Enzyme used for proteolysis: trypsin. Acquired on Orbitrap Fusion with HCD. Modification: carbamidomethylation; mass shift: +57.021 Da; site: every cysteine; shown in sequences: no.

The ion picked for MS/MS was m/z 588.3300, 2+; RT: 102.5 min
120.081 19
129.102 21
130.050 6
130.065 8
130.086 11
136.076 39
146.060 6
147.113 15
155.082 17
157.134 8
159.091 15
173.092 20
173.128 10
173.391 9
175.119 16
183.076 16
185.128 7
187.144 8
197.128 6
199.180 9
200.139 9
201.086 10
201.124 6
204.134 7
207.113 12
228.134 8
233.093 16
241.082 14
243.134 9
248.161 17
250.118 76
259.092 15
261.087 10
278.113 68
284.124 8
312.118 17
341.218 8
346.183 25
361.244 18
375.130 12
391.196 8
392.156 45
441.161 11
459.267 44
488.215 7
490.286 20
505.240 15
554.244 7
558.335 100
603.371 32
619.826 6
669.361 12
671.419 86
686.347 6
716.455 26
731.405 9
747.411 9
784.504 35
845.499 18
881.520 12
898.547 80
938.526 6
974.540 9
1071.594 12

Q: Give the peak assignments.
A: 175.119 y1; 346.183 y3; 459.267 y4; 558.335 y5; 671.419 y6; 784.504 y7; 898.547 y8; 278.113 b2; 392.156 b3; 505.240 b4; 881.520 y8-NH3; 261.087 b2-NH3; 375.130 b3-NH3; 488.215 b4-NH3; 250.118 a2; 200.139 int(NL-CO); 228.134 int(NL); 341.218 int(NLI); 391.196 int(YNL); 136.076 Y immonium

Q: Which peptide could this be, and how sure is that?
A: NYNLIVIGNR
P(correct): 0.99
Other candidates: -

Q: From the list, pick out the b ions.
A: b2, b3 and b4.

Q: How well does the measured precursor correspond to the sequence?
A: theoretical_mz=588.3302; error=-0.3 ppm.

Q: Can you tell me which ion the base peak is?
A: The ion at m/z 558.335 is y5, corresponding to the last 5 residues (VIGNR), charge 1+.